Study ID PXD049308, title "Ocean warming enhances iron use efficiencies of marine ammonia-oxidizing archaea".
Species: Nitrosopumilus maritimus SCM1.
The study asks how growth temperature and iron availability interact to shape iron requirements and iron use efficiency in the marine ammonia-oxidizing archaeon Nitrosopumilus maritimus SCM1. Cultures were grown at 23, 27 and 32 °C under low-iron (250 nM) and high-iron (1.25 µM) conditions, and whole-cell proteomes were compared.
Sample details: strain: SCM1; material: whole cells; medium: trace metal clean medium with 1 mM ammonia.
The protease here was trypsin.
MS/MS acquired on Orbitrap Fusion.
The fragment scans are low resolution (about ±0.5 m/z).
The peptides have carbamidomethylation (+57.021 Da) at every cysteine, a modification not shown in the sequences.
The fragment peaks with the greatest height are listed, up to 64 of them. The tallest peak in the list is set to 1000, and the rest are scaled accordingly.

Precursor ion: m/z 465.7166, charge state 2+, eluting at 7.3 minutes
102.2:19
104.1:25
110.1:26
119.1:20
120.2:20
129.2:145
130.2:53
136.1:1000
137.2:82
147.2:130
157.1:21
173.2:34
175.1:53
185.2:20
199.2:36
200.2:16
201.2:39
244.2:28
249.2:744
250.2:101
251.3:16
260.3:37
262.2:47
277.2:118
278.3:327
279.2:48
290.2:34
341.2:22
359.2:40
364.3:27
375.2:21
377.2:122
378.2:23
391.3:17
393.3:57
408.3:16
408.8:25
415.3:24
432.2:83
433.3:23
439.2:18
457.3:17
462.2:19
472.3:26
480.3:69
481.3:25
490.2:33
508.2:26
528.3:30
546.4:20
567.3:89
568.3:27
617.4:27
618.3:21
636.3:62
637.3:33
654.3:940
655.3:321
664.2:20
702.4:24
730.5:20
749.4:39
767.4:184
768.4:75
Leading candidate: YLSSSDMK [0.99]
Mods: none | Formula: C39H63N9O15S | Precursor mass error: +2.4 ppm | Intensity explained: 57% | Bond coverage: 7 of 7 | Protein: Aldo/keto reductase (Nmar_0514, A9A1Z7) | Residues the ladder does not order: none
Labelled peaks: 104.1 = imm M | 129.2 = y1-H2O | 147.2 = y1 | 249.2 = a2 | 277.2 = b2 | 278.3 = y2 | 364.3 = b3 | 393.3 = y3 | 462.2 = y4-H2O | 480.3 = y4 | 481.3 = y4 M+1 | 567.3 = y5 | 568.3 = y5 M+1 | 654.3 = y6 | 655.3 = y6 M+1 | 749.4 = y7-H2O | 767.4 = y7 | 768.4 = y7 M+1